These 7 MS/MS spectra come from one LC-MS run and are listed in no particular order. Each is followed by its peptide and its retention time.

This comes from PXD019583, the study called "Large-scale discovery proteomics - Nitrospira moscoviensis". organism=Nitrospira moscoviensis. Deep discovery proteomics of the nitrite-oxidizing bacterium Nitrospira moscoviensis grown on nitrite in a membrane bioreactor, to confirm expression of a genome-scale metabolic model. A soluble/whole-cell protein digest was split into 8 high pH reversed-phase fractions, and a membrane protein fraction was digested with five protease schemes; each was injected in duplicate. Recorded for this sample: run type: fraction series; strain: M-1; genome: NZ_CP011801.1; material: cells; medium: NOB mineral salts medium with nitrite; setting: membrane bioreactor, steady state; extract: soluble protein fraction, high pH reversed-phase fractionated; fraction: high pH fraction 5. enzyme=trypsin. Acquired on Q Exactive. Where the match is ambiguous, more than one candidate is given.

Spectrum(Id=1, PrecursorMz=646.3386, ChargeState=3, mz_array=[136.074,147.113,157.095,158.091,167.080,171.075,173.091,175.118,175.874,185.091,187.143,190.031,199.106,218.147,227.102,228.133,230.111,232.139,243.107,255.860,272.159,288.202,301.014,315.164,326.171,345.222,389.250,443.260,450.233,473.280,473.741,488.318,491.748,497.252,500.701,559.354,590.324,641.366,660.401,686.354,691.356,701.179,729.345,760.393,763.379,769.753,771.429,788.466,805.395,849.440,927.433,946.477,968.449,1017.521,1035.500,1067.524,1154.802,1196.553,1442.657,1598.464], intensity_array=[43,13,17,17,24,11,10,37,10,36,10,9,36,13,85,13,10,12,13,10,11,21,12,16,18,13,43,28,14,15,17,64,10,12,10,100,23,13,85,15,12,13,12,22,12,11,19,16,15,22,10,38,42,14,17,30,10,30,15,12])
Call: KSQVFSTAADNQTAVTIR [0.99]
Explained peaks:
y1-NH3	158.091
internal-TA	173.091
y1	175.118
b2-NH3	199.106
internal-QV	228.133
internal-QT	230.111
internal-NQ	243.107
internal-TAV	272.159
y2	288.202
internal-SQV	315.164
y3	389.250
b4	443.260
y4	488.318
y5	559.354
b5	590.324
y6	660.401
b7-H2O	760.393
y7-NH3	771.429
y7	788.466
b8	849.440
y9	1017.521
b10	1035.500
tR = 42.6 min

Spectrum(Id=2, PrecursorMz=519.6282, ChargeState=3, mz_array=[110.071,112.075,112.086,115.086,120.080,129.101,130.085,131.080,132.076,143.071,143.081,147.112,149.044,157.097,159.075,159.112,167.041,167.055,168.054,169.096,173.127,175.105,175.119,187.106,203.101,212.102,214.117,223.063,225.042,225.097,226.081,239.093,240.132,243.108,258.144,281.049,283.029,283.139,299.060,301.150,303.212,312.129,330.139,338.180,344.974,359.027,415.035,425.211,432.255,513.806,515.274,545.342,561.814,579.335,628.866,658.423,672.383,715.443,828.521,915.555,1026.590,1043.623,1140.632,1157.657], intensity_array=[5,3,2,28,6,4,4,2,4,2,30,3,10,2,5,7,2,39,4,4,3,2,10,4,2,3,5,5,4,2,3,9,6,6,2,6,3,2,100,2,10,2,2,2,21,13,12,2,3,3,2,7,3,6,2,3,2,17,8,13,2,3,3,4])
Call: AAASVNQSLGLLEKR [0.99]
Explained peaks:
imm. R-NH3	112.086
a2	115.086
b2	143.081
y1	175.119
b3	214.117
internal-ASV-H2O	240.132
internal-ASV	258.144
b4-H2O	283.139
b4	301.150
y2	303.212
internal-NQS-H2O	312.129
internal-NQS	330.139
y3	432.255
y9-NH3 2+	513.806
y4	545.342
y10 2+	579.335
y11 2+	628.866
y5	658.423
y12 2+	672.383
y6	715.443
y7	828.521
y8	915.555
y9-NH3	1026.590
y9	1043.623
y10-NH3	1140.632
y10	1157.657
tR = 48.2 min

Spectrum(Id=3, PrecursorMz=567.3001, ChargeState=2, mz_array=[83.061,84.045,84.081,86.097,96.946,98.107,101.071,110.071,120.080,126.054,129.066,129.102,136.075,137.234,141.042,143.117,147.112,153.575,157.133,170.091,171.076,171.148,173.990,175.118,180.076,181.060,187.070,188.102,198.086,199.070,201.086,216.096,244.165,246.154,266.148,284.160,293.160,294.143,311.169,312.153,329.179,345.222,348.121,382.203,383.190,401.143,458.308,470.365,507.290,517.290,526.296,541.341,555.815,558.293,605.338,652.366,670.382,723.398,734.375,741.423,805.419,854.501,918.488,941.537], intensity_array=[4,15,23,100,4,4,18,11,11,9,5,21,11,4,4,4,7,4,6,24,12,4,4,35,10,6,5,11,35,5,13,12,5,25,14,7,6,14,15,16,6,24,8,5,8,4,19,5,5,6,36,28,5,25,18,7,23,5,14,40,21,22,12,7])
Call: QSLAEM(ox)IVAR [0.99]
Explained peaks:
imm. E-H2O	84.045
imm. L/I	86.097
a1	101.071
y1	175.118
a2	188.102
b2-H2O	198.086
b2-NH3	199.070
internal-AE	201.086
b2	216.096
y2	246.154
b3-H2O	311.169
b3-NH3	312.153
b3	329.179
y3	345.222
internal-AEM(ox)	348.121
b4-H2O	382.203
b4-NH3	383.190
y4	458.308
y5-CH4SO	541.341
precursor-H2O 2+	558.293
y5	605.338
y6-CH4SO	670.382
y6	734.375
y7-CH4SO	741.423
y7	805.419
y8-CH4SO	854.501
y9-CH4SO	941.537
tR = 45.2 min

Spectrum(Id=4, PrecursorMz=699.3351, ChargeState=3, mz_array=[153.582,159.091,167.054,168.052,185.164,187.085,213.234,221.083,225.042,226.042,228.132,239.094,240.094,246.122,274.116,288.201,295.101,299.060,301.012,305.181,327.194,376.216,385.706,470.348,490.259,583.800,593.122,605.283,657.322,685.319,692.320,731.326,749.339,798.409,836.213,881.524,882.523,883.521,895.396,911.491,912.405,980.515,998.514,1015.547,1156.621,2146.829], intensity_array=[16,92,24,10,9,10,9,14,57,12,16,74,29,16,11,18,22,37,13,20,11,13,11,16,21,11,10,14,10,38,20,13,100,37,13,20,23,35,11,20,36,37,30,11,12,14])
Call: GDRVQEILSWYGSDNAGTK [0.99]
Explained peaks:
imm. W	159.091
internal-VQ	228.132
internal-SW-CO	246.122
internal-SW	274.116
y3	305.181
y4	376.216
y5	490.259
b10-H2O 2+	583.800
y6	605.283
b6	685.319
y7	692.320
y8-H2O	731.326
y8	749.339
b7	798.409
b8	911.491
y9	912.405
b9-H2O	980.515
b9	998.514
tR = 75.2 min

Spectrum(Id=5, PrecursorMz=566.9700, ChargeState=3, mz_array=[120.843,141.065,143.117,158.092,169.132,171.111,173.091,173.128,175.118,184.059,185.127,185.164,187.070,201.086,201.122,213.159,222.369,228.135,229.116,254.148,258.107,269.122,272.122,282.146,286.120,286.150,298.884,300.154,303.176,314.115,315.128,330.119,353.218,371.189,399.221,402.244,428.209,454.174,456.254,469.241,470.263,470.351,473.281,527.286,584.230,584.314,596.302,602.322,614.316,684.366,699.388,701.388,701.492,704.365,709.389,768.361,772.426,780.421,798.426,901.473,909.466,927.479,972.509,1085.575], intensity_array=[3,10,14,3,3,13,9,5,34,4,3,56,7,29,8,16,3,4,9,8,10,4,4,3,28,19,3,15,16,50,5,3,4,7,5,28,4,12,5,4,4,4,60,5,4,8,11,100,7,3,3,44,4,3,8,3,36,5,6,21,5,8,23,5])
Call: VIGEAGSIAEAVEAVQR [0.99]
Explained peaks:
internal-IG-CO	143.117
y1-NH3	158.092
internal-IG	171.111
internal-EA-CO	173.091
internal-SI-CO	173.128
y1	175.118
internal-IA	185.127
a2	185.164
internal-GE	187.070
internal-EA	201.086
internal-SI	201.122
b2	213.159
internal-VQ	228.135
internal-VE	229.116
internal-GEA	258.107
internal-AEA	272.122
internal-IGE-H2O	282.146
y2-NH3	286.150
internal-IGE	300.154
y2	303.176
internal-GEAG	315.128
internal-IGEA	371.189
b4	399.221
y3	402.244
internal-EAVQ	428.209
y4-NH3	456.254
b5	470.263
y4	473.281
b6	527.286
y5-H2O	584.314
b7-H2O	596.302
y5	602.322
b7	614.316
y6-NH3	684.366
y6	701.388
b8-H2O	709.389
y7	772.426
b9-H2O	780.421
b9	798.426
y8	901.473
b10-H2O	909.466
b10	927.479
y9	972.509
y10	1085.575
tR = 78.0 min

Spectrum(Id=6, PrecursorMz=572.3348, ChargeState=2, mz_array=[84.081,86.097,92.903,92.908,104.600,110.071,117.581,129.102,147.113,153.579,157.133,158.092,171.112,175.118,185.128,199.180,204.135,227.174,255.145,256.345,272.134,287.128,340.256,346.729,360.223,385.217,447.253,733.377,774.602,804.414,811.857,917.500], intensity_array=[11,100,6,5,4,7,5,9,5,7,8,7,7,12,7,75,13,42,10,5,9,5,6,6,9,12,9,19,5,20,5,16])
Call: LIIAGTQSGVGK [0.99]
Explained peaks:
imm. K-NH3	84.081
imm. L/I	86.097
y1-H2O	129.102
y1	147.113
internal-IA-CO	157.133
internal-IA	185.128
a2	199.180
y2	204.135
b2	227.174
b3	340.256
y4	360.223
y5	447.253
y8	733.377
y9	804.414
y10	917.500
tR = 34.1 min

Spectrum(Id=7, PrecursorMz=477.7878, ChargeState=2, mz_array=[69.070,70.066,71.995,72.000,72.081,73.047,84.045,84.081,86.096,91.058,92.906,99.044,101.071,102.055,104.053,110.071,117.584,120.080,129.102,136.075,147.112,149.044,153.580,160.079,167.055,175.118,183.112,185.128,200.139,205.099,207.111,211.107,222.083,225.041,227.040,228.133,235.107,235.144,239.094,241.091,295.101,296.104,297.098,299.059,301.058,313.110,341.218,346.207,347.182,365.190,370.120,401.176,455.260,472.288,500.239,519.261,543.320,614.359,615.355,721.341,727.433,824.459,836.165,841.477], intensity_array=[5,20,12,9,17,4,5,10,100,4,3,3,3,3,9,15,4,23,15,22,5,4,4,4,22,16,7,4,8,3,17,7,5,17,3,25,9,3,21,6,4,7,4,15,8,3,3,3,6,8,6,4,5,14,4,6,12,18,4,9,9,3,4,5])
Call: INLAAPISR [0.99]
Explained peaks:
imm. P	70.066
imm. L/I	86.096
y1	175.118
a2	200.139
b2-NH3	211.107
b2	228.133
b3	341.218
y4-NH3	455.260
y4	472.288
y5	543.320
y6	614.359
y7	727.433
y8-NH3	824.459
y8	841.477
tR = 42.9 min